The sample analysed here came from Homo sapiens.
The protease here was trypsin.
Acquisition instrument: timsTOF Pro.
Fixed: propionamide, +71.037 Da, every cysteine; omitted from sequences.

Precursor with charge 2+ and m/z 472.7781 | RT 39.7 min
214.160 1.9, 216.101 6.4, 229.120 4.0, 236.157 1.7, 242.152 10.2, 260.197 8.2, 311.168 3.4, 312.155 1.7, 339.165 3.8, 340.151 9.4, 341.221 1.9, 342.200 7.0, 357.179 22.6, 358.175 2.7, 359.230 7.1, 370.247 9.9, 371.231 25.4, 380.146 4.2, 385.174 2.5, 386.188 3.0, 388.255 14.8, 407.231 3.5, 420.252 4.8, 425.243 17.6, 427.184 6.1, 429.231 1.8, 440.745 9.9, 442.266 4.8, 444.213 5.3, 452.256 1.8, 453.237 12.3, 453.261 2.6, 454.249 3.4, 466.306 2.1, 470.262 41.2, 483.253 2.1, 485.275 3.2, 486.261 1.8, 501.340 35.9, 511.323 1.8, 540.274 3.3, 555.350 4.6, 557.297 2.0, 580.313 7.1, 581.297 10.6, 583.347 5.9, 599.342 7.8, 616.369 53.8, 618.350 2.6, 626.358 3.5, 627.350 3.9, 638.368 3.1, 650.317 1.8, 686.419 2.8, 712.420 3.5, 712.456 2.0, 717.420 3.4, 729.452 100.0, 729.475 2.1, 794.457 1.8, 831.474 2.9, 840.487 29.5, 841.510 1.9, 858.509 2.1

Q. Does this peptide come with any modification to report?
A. Nope.

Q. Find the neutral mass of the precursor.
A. 943.542 Da [(m/z − 1.00728) × 2].

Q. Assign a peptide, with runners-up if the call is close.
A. SQLDIQIK
Estimated confidence: very strong, 99%
Lower-ranked matches: n/a

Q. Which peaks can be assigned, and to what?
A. 216.101: b2; 229.120: internal LD; 242.152: internal QL; 260.197: y2; 311.168: b3-18; 312.155: b3-17; 342.200: internal LDI; 357.179: internal QLD; 370.247: y3-18; 371.231: y3-17; 388.255: y3; 420.252: y7-18^2+; 427.184: b4-17; 444.213: b4; 470.262: internal QLDI; 501.340: y4; 540.274: b5-17; 557.297: b5; 599.342: y5-17; 616.369: y5; 712.420: y6-17; 729.452: y6; 840.487: y7-17

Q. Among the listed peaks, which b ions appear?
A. b2, b4 and b5.